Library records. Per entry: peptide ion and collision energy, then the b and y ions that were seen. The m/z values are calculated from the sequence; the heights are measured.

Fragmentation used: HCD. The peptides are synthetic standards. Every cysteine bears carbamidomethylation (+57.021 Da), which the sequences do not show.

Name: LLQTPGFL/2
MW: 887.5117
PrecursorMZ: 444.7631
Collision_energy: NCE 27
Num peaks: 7
132.102 100 y1
227.175 17 b2
279.170 19 y2
355.234 13 b3
433.245 31 y4
456.282 20 b4
610.356 16 b6

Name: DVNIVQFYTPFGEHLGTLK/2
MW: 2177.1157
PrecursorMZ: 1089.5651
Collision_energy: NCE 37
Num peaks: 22
147.113 2 y1
215.103 37 b2
260.197 2 y2
329.146 100 b3
361.245 1 y3
418.266 7 y4
442.230 26 b4
531.350 8 y5
541.298 4 b5
549.801 1 y10++
668.409 15 y6
797.452 2 y7
816.425 2 b7
854.473 7 y8
925.496 1 y16++
1001.541 2 y9
1098.594 21 y10
1199.642 7 y11
1362.705 5 y12
1509.774 4 y13
1637.832 1 y14
1736.901 2 y15

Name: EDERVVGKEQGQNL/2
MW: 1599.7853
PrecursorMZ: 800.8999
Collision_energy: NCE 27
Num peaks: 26
132.102 1 y1
245.077 1 b2
246.145 8 y2
374.203 2 y3
431.225 3 y4
530.221 4 b4
559.283 5 y5
585.791 3 b10++
614.344 7 y11++
629.289 8 b5
678.331 14 b12++
678.865 100 y12++
688.326 7 y6
728.357 33 b6
735.353 26 b13++
736.379 8 y13++
785.379 8 b7
816.421 3 y7
873.442 13 y8
913.474 16 b8
972.511 4 y9
1042.516 9 b9
1071.579 2 y10
1170.575 8 b10
1227.596 4 b11
1355.655 2 b12

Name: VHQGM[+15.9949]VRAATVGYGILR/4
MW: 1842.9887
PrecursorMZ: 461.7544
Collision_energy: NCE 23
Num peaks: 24
175.119 3 y1
201.147 2 y3++
229.658 4 y4++
237.135 9 b2
288.203 21 y2
311.190 11 y5++
339.700 4 y6++
356.519 2 b10+++
365.193 2 b3
389.235 1 y7++
401.287 11 y3
408.549 2 b12+++
448.232 1 b8++
458.309 83 y4
481.910 1 b14+++
483.751 7 b9++
534.274 57 b10++
583.809 15 b11++
612.319 100 b12++
621.372 15 y5
678.393 20 y6
693.851 6 b13++
722.362 10 b14++
1067.542 1 b10

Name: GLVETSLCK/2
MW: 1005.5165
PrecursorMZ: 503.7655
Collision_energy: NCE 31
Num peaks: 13
147.113 11 y1
171.113 44 b2
270.181 18 b3
304.657 1 y5++
307.143 39 y2
399.224 2 b4
418.713 6 y7++
420.228 14 y3
500.271 1 b5
507.260 23 y4
608.307 77 y5
737.350 100 y6
836.418 67 y7

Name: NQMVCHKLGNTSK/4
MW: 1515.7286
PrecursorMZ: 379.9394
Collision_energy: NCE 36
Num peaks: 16
147.113 79 y1
168.100 5 y3++
234.145 100 y2
243.109 14 b2
335.193 40 y3
348.847 4 y9+++
381.869 6 y10+++
442.751 52 y8++
449.235 4 y4
506.247 53 b8++
506.257 53 y5
522.766 37 y9++
572.301 12 y10++
619.341 62 y6
747.436 44 y7
884.495 6 y8

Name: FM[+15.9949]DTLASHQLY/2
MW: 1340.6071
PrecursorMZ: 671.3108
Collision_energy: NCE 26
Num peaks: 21
182.081 18 y1
295.111 46 b2
295.165 13 y2
410.138 26 b3
423.224 6 y3
460.203 5 b8++
511.186 20 b4
524.232 100 b9++
560.283 17 y4
580.774 58 b10++
597.777 8 y10++
624.270 11 b5
647.315 28 y5
718.352 42 y6
782.339 3 b7
831.436 26 y7
919.398 10 b8
932.484 21 y8
1047.510 89 y9
1160.541 10 b10
1194.546 8 y10

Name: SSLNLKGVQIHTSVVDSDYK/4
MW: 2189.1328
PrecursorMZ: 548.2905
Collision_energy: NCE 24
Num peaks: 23
147.113 5 y1
175.071 23 b2
310.176 21 y2
363.669 3 y6++
455.921 4 b13+++
507.243 3 y9++
512.235 9 y4
515.282 3 b5
559.293 3 y15+++
560.309 3 b16+++
596.988 4 y16+++
627.262 22 y5
635.002 30 y17+++
639.862 4 b12++
672.697 100 y18+++
683.378 6 b13++
701.708 39 y19+++
726.330 11 y6
732.912 17 b14++
774.389 6 y14++
782.446 4 b15++
825.399 4 y7
1013.479 5 y9

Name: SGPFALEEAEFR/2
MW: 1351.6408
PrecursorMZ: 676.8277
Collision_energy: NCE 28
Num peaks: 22
145.061 1 b2
175.119 7 y1
242.114 17 b3
322.187 17 y2
389.182 10 b4
451.230 8 y3
460.219 30 b5
522.267 17 y4
573.303 9 b6
604.801 60 y10++
633.312 7 y11++
651.310 32 y5
702.346 3 b7
780.352 72 y6
831.388 1 b8
893.436 100 y7
902.425 1 b9
964.473 67 y8
1031.468 1 b10
1111.542 20 y9
1178.536 1 b11
1208.595 2 y10

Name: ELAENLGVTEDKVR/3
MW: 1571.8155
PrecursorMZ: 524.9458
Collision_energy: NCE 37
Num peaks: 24
175.119 18 y1
201.645 1 y3++
243.134 10 b2
259.158 2 y4++
274.187 8 y2
314.171 2 b3
323.680 1 y5++
374.203 24 y6++
402.282 33 y3
423.738 7 y7++
452.248 29 y8++
508.790 17 y9++
517.309 25 y4
565.812 9 y10++
630.333 5 y11++
646.352 27 y5
665.852 5 y12++
722.394 1 y13++
747.400 100 y6
846.468 22 y7
903.489 94 y8
1016.573 13 y9
1130.616 6 y10
1259.659 1 y11

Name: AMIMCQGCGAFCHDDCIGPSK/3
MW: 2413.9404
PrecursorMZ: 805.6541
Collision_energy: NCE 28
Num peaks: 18
147.113 11 y1
203.085 51 b2
316.169 37 b3
331.198 6 y3
388.219 17 y4
594.742 3 y10++
661.334 7 y6
668.276 5 y11++
732.306 6 y13++
812.321 4 y14++
840.832 47 y15++
891.388 4 y8
904.861 22 y16++
984.876 100 y17++
1028.447 11 y9
1050.397 83 y18++
1106.939 26 y19++
1335.546 5 y11